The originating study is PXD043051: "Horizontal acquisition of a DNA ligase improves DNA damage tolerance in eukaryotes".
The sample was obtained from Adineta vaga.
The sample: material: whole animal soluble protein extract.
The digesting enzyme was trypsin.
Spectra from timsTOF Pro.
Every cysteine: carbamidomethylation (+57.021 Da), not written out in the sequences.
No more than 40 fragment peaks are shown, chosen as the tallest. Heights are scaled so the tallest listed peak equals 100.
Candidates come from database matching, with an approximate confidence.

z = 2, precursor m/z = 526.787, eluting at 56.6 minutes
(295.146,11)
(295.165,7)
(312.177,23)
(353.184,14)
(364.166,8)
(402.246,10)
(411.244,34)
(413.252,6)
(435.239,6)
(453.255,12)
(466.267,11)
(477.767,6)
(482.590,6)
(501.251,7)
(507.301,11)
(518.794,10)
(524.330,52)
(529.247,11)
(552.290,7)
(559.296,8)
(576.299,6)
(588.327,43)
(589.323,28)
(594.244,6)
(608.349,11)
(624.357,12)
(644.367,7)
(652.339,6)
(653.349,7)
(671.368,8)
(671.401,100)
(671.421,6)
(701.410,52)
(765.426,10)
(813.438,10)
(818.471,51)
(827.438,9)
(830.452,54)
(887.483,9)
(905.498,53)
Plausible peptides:
* FSFFLVHR (0.99)
Calculated monoisotopic mass: 1051.5603 Da; Share of listed intensity explained: 51%; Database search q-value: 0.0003; Neutral mass: 1051.559 Da; Stretches of unproven order: H7-R8
Matched peaks:
295.146  y2-NH3
312.177  y2
364.166  b3-H2O
411.244  y3
453.255  y7^2
501.251  a4
507.301  y4-NH3
524.330  y4
529.247  b4
671.401  y5
818.471  y6
887.483  y7-H2O
905.498  y7